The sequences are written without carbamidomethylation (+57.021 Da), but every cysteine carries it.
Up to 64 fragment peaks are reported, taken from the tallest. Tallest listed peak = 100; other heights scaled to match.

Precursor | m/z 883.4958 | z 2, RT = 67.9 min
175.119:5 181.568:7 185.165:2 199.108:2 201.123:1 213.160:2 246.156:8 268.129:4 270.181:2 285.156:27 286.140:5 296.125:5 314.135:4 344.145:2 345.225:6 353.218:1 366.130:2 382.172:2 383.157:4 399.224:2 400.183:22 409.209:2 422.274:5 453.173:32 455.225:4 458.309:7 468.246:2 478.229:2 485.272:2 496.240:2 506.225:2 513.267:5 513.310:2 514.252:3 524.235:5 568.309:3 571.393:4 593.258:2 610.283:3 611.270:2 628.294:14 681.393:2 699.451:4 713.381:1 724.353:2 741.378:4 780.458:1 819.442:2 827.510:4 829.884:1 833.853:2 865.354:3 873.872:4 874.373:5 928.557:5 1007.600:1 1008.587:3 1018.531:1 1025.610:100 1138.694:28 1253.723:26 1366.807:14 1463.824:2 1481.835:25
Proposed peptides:
1. NK[+42.0106]DLDLPTQQILVAR: firm, 98%
Monoisotopic mass: 1764.9734 Da; Error: +2.1 ppm; Source protein: Protein SEY1 (SEY1, Q99287); Residues: 286-300; Species: Saccharomyces cerevisiae; Neutral mass: 1764.977 Da
Annotated peaks: 1025.610 (y9), 1138.694 (y10), 285.156 (b2), 1253.723 (y11), 1481.835 (y13), 400.183 (b3), 628.294 (b5), 1366.807 (y12), 246.156 (y2), 458.309 (y4), 345.225 (y3), 513.267 (b4), 286.140 (K[+42.0106]D internal), 175.119 (y1), 928.557 (y8), 741.378 (b6), 383.157 (b3-17), 699.451 (y6), 268.129 (b2-17), 571.393 (y5), 455.225 (PTQQ internal), 827.510 (y7), 514.252 (K[+42.0106]DLD internal), 1008.587 (y9-17), 568.309 (PTQQI internal), 610.283 (b5-18), 611.270 (b5-17), 513.310 (y9(2+)), 496.240 (b4-17), 399.224 (K[+42.0106]DL internal), 382.172 (b3-18), 681.393 (PTQQIL internal), 185.165 (LV-28 internal), 724.353 (b6-17), 485.272 (a4), 213.160 (LV internal), 344.145 (DLD internal), 1463.824 (y13-18), 199.108 (PT internal), 1007.600 (y9-18), 713.381 (a6)

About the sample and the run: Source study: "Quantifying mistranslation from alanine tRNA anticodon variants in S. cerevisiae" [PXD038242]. Species of origin: Saccharomyces cerevisiae. The sample: material: cells; medium: medium lacking leucine and uracil. The protease used was trypsin. Acquisition: HCD on Orbitrap Eclipse.